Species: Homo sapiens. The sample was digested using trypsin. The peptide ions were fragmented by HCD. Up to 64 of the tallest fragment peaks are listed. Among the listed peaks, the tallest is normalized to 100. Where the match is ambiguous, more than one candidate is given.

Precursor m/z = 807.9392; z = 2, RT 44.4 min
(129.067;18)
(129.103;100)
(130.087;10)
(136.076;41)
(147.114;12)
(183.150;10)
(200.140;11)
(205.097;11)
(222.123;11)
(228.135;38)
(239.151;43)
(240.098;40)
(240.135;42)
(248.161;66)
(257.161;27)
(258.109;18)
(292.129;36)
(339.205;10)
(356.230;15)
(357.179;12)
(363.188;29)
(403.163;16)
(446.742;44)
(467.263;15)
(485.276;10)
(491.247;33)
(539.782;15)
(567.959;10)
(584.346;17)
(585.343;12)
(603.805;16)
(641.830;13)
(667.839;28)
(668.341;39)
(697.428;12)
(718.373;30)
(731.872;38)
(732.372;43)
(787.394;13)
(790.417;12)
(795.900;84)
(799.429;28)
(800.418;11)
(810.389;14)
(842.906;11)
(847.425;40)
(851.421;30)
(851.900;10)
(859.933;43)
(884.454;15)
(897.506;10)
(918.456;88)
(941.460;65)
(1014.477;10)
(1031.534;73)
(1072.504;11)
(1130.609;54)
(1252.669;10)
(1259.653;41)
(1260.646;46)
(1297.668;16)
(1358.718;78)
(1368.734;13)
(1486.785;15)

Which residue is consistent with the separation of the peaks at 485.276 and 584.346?
The gap is 99.070, which matches valine (V), residue mass 99.068.

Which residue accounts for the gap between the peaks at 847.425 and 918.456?
A difference of 71.031 is observed; it matches alanine (A), residue mass 71.037.

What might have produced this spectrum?
KQVEVLAENIQDTK
ID confidence: 99%

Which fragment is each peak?
y(1)-H2O (129.103), y(8) (918.456), y(12) (1358.718), y(9) (1031.534), y(2) (248.161), y(10) (1130.609), y(11) 13C (1260.646), b(2)-H2O (239.151), b(2)-NH3 (240.135), y(11) (1259.653), y(7) (847.425), internal QV (228.135), y(4) (491.247), y(6) (718.373), y(3) (363.188), parent-NH3++ (799.429), b(2) (257.161), b(5) (584.346), b(4)-H2O (467.263), y(13) (1486.785), b(3) (356.230), y(1) (147.114), internal QVE (357.179), b(6) (697.428), internal QV-CO (200.140), b(8) (897.506), b(4) (485.276), b(3)-NH3 (339.205), y(1)-NH3 (130.087)

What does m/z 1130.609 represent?
The peak at m/z 1130.609 is the ion y(10), which here means the last 10 residues (VLAENIQDTK), charge 1+.